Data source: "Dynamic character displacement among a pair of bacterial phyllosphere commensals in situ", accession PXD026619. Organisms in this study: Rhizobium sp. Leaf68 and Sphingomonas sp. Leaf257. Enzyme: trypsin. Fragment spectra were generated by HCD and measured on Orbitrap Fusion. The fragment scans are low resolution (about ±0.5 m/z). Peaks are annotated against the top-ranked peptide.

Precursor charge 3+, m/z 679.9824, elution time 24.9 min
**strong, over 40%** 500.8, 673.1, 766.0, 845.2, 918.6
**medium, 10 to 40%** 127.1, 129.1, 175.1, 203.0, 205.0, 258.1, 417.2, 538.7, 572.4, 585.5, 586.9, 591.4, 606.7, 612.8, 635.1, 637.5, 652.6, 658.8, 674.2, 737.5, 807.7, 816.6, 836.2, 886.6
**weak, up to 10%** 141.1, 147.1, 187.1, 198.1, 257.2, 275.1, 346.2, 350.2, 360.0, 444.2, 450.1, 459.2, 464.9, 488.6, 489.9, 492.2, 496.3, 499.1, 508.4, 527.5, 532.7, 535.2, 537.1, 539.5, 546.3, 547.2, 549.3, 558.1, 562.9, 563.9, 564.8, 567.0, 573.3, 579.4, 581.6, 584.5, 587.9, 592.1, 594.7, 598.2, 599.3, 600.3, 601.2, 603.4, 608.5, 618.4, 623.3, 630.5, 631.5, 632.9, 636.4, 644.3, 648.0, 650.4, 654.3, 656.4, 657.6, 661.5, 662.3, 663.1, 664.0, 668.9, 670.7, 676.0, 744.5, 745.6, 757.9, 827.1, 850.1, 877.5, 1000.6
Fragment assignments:
147.1 → y1
275.1 → y2
346.2 → y3
417.2 → y4
546.3 → y5
886.6 → y8
1000.6 → y9
500.8 → y9^2+
586.9 → y11^2+
637.5 → y12^2+
673.1 → y13^2+
737.5 → y14^2+
766.0 → y15^2+
816.6 → y16^2+
845.2 → y17^2+
918.6 → y18^2+
612.8 → y18^3+
203.0 → b2
350.2 → b3
129.1 → y1-H2O
258.1 → y2-NH3
175.1 → a2
Call: AMM(+15.99)GTGEATGDNRAIEAAQK
Assignment confidence: 99%
Lower-ranked matches: none in contention
Modifications: oxidation on M3 | Elemental formula: C80H136N26O32S2 | Theoretical neutral mass: 2036.9255 Da | Precursor error: -0.1 ppm | Bonds covered: 15 of 19 | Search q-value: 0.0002 | Measured neutral mass: 2036.925 Da | Stretches of unproven order: A1-M2, G10-D11, R13-I15